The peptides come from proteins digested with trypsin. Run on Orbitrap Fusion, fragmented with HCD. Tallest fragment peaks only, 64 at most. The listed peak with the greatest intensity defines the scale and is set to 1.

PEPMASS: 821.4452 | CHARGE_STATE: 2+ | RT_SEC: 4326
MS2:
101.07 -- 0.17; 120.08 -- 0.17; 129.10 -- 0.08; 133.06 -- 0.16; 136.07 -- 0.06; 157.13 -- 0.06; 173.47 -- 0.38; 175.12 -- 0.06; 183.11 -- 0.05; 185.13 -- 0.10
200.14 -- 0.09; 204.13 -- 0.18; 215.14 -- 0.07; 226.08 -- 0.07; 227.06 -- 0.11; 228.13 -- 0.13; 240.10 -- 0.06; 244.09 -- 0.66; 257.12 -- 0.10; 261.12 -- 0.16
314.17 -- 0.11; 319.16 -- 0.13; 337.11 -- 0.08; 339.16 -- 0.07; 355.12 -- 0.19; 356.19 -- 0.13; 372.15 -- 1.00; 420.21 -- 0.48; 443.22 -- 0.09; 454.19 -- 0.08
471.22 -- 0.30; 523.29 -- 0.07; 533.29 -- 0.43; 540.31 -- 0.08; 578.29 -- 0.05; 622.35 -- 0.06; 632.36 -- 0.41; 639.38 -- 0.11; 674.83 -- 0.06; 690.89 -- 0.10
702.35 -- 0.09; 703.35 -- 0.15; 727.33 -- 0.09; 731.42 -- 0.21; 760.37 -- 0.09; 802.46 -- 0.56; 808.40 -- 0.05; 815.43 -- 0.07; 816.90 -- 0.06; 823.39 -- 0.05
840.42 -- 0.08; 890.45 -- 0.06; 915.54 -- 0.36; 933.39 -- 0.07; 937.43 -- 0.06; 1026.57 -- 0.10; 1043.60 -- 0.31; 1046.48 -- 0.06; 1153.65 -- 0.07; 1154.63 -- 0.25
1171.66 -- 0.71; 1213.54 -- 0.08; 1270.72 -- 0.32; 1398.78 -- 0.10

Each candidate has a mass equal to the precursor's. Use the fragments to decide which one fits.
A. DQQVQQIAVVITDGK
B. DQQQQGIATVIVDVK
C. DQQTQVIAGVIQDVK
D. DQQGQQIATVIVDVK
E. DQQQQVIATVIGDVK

It's A: DQQVQQIAVVITDGK.

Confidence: 0.99
Fragment annotation: b3 at 372.15, y11 at 1171.66, b2 at 244.09, y8 at 802.46, y4 at 420.21, y5 at 533.29, y6 at 632.36, y9 at 915.54, y12 at 1270.72, y10 at 1043.60, b4 at 471.22, y11-NH3 at 1154.63, y7 at 731.42, b3-NH3 at 355.12, y2 at 204.13, Q immonium at 101.07, y3 at 319.16, internal QV at 228.13, internal QQV at 356.19, b2-NH3 at 227.06, internal IA at 185.13, internal QQ at 257.12, y13-H2O²⁺ at 690.89, y13 at 1398.78, y10-NH3 at 1026.57, b6 at 727.33, internal QV-CO at 200.14, a4 at 443.22, b4-NH3 at 454.19, y1-H2O at 129.10, b7 at 840.42, b2-H2O at 226.08, internal IT at 215.14, y11-H2O at 1153.65, internal IA-CO at 157.13, b7-NH3 at 823.39